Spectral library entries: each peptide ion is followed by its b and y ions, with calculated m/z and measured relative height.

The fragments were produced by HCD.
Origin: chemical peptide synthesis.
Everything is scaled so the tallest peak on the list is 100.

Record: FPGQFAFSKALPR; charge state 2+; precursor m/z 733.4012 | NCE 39
```text
> 1318.727,6 y12
> 1221.674,66 y11
> 1164.652,16 y10
> 1081.547,2 b10
> 1036.594,83 y9
> 889.525,100 y8
> 818.488,77 y7
> 671.420,63 y6
> 659.867,19 y12^2
> 648.314,4 b6
> 611.341,9 y11^2
> 584.388,24 y5
> 582.830,2 y10^2
> 577.277,3 b5
> 518.801,8 y9^2
> 456.293,35 y4
> 445.266,7 y8^2
> 430.208,35 b4
> 409.748,6 y7^2
> 385.256,19 y3
> 336.214,2 y6^2
> 302.150,22 b3
> 272.172,56 y2
> 245.128,29 b2
> 175.119,30 y1
```

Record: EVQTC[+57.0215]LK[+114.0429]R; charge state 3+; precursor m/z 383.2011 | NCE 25
```text
> 791.419,15 y5
> 690.372,51 y4
> 530.341,100 y3
> 509.777,6 y7^2
> 460.243,19 y6^2
> 417.257,87 y2
> 396.213,94 y5^2
> 357.177,6 b3
> 345.689,66 y4^2
> 265.674,20 y3^2
> 229.118,14 b2
> 209.132,13 y2^2
> 175.119,53 y1
```

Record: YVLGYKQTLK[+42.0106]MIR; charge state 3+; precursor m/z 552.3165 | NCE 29
```text
> 1059.634,3 y8
> 931.539,16 y7
> 803.481,10 y6
> 746.439,11 y12^2
> 702.433,5 y5
> 696.905,100 y11^2
> 640.363,24 y10^2
> 611.852,6 y9^2
> 589.349,11 y4
> 530.321,10 y8^2
> 419.243,5 y3
> 288.203,2 y2
> 263.139,18 b2
> 175.119,4 y1
```

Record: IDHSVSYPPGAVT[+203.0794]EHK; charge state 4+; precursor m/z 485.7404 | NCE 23
```text
> 1124.537,2 b11
> 899.426,2 b8
> 802.373,100 b7
> 639.310,14 b6
> 562.772,7 b11^2
> 552.278,7 b5
> 527.254,7 b10^2
> 453.209,4 b4
> 450.217,28 b8^2
> 401.690,10 b7^2
> 366.177,6 b3
> 284.172,7 y2
> 147.113,4 y1
```

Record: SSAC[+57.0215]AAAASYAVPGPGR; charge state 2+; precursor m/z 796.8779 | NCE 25
```text
> 1347.647,2 y14
> 1187.617,11 y13
> 1116.580,23 y12
> 1110.488,11 b12
> 1045.542,31 y11
> 1011.420,10 b11
> 974.505,34 y10
> 940.383,2 b10
> 903.468,29 y9
> 816.436,14 y8
> 777.320,4 b9
> 690.288,8 b8
> 674.327,2 y14^2
> 653.373,13 y7
> 619.250,9 b7
> 582.336,15 y6
> 548.213,7 b6
> 483.267,100 y5
> 477.176,4 b5
> 406.139,3 b4
> 386.215,3 y4
> 329.193,2 y3
> 246.108,2 b3
```

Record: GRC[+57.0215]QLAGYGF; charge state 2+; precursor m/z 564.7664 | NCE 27
```text
> 963.447,51 b9
> 906.425,100 b8
> 755.372,1 y7
> 743.362,67 b7
> 686.340,60 b6
> 627.314,3 y6
> 615.303,29 b5
> 514.230,6 y5
> 502.219,8 b4
> 482.227,5 b9^2
> 453.716,5 b8^2
> 443.193,6 y4
> 386.171,12 y3
> 374.160,2 b3
> 372.185,2 b7^2
> 343.674,1 b6^2
> 223.108,95 y2
> 214.130,2 b2
> 166.086,69 y1
```

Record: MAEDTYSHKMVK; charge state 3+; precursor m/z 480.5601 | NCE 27
```text
> 1108.546,3 y9
> 993.519,3 y8
> 892.471,5 y7
> 729.408,8 y6
> 654.816,100 y11^2
> 642.376,2 y5
> 619.298,48 y10^2
> 554.776,15 y9^2
> 532.229,1 b9^2
> 505.317,2 y4
> 497.263,11 y8^2
> 446.739,3 y7^2
> 377.222,3 y3
> 365.207,2 y6^2
> 321.691,1 y5^2
> 246.181,3 y2
> 203.085,12 b2
> 147.113,14 y1
```